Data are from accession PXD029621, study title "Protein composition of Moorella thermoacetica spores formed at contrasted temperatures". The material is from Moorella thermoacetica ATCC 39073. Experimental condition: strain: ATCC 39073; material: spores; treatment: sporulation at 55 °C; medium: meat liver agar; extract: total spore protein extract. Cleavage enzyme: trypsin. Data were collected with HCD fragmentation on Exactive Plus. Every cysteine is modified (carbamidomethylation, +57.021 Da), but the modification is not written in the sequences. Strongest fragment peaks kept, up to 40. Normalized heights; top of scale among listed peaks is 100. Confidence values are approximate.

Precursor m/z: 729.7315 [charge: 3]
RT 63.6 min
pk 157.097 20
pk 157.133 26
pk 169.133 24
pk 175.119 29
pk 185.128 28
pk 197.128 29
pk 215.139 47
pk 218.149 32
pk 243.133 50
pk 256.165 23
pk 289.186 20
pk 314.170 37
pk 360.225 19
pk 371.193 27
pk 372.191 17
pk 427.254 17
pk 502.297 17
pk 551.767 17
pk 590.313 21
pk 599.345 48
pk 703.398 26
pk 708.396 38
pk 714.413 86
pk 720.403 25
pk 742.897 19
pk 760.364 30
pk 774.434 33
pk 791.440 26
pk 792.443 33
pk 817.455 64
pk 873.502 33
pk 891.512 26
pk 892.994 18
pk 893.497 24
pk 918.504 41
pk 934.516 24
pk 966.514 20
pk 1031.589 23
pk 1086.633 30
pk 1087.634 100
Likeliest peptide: GVVM(+15.99)NKDARDIVVALTEAAAK
Confidence: very strong
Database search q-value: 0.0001
Precursor neutral mass: 2186.173 Da
Residues the ladder does not order: G1-V2, N5-D7, A8-D10, I11-V12, T16-E17, A20-K21
Explained peaks:
pk 157.097 20 = b2+
pk 157.133 26 = unknown
pk 169.133 24 = unknown
pk 175.119 29 = unknown
pk 185.128 28 = unknown
pk 197.128 29 = unknown
pk 215.139 47 = unknown
pk 218.149 32 = y2+
pk 243.133 50 = unknown
pk 256.165 23 = b3+
pk 289.186 20 = y3+
pk 314.170 37 = b6-H2O++
pk 360.225 19 = y4+
pk 371.193 27 = unknown
pk 372.191 17 = unknown
pk 427.254 17 = int DIVV
pk 502.297 17 = unknown
pk 551.767 17 = b10++
pk 590.313 21 = y6+
pk 599.345 48 = unknown
pk 703.398 26 = y7+
pk 708.396 38 = parent-CH4SO+++
pk 714.413 86 = y14++
pk 720.403 25 = unknown
pk 742.897 19 = b14++
pk 760.364 30 = b7+
pk 774.434 33 = y8+
pk 791.440 26 = unknown
pk 792.443 33 = unknown
pk 817.455 64 = unknown
pk 873.502 33 = y9+
pk 891.512 26 = unknown
pk 892.994 18 = y17++
pk 893.497 24 = y17++ isotope
pk 918.504 41 = unknown
pk 934.516 24 = y18-CH4SO++
pk 966.514 20 = y18++
pk 1031.589 23 = unknown
pk 1086.633 30 = unknown
pk 1087.634 100 = unknown
Another precursor seems to contribute: LEQPVVAAFLQNK/2 at m/z 728.91, with b2+ at 243.13, b3+ at 371.19, y4+ at 502.30, y6+ at 720.40, y7+ at 791.44, y10+ at 1086.63